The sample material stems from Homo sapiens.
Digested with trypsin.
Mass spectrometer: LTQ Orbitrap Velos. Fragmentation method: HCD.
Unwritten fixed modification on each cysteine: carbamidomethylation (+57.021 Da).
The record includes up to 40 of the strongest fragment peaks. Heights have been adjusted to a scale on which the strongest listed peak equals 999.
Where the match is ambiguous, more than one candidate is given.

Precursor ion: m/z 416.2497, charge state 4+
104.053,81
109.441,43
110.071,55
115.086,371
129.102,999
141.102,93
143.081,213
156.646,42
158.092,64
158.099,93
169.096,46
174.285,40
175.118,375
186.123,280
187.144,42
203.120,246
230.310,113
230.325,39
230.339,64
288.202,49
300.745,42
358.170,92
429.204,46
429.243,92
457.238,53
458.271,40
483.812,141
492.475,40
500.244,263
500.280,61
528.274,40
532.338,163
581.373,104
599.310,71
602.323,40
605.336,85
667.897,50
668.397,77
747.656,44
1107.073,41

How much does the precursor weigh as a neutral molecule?
It is 1660.970 Da, since (m/z − 1.00728) × 4 gives that value.

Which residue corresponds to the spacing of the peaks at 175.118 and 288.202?
The peaks are 113.084 apart, matching leucine or isoleucine (L/I) with residue mass 113.084.

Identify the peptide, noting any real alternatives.
AAGKGDVPTKRPPVLR
Probability correct: 99%

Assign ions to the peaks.
175.118 is y1 | 115.086 is a2 | 500.244 is b6 | 143.081 is b2 | 532.338 is y9^2 | 483.812 is y8^2 | 581.373 is y5 | 358.170 is internal GKGD | 668.397 is y12^2 isotope | 599.310 is b7 | 158.092 is y1-NH3 | 667.897 is y12^2 | 288.202 is y2

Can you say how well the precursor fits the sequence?
The computed m/z is 416.2507; the error is therefore -2.4 ppm.

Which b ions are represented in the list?
b2, b6 and b7.

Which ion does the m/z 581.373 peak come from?
At m/z 581.373 the ion is y5, which denotes the last 5 residues (PPVLR), charge 1+.